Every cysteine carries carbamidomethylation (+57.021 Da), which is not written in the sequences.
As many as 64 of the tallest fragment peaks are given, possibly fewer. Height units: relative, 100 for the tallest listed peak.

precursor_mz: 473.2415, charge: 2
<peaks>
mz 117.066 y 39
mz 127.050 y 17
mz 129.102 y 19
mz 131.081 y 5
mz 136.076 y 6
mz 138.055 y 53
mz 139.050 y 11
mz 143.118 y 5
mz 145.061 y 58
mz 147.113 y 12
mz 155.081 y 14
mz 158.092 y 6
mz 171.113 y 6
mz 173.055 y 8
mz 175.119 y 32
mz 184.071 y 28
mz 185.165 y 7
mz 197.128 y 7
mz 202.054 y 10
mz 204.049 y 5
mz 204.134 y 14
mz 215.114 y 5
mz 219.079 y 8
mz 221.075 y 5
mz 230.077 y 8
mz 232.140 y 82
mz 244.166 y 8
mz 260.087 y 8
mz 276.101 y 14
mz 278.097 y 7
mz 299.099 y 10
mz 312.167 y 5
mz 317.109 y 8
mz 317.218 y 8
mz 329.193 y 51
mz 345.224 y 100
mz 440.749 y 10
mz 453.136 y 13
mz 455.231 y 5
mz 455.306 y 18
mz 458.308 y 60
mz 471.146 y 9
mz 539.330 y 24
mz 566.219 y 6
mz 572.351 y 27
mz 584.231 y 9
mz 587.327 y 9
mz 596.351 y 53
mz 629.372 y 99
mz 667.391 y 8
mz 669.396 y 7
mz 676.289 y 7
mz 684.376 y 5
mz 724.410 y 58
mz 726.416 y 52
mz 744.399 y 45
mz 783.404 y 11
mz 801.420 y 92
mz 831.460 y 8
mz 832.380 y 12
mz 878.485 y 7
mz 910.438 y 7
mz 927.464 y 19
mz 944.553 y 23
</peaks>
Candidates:
1. GSGDGNIIGR (prob. 99%)
Modifications: none | Elemental formula: C37H64N14O15 | Monoisotopic mass: 944.4676 Da | Precursor mass error: +0.9 ppm | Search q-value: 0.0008 | Measured neutral mass: 944.468 Da
Annotation: 175.119 y1 | 232.140 y2 | 345.224 y3 | 458.308 y4 | 572.351 y5 | 629.372 y6 | 744.399 y7 | 801.420 y8 | 145.061 b2 | 317.109 b4 | 158.092 y1-NH3 | 215.114 y2-NH3 | 783.404 y8-H2O | 127.050 b2-H2O | 184.071 b3-H2O | 299.099 b4-H2O | 471.146 b6-NH3 | 584.231 b7-NH3 | 117.066 a2 | 143.118 internal IG-CO | 171.113 internal IG | 173.055 internal GD | 230.077 internal GDG | 260.087 internal SGD

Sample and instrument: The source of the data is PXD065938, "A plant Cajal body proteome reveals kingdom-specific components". The sample analysed here came from Nicotiana benthamiana. The sample: material: leaf nuclear fractions and isolated Cajal bodies; extract: fluorescence-activated sorted nuclei and particles, crosslink reversed; method: label-free, Orbitrap Exploris 480, top20 HCD; pooled peak list. enzyme=trypsin. Fragments with a clear isotope pattern were recalculated as singly charged ions.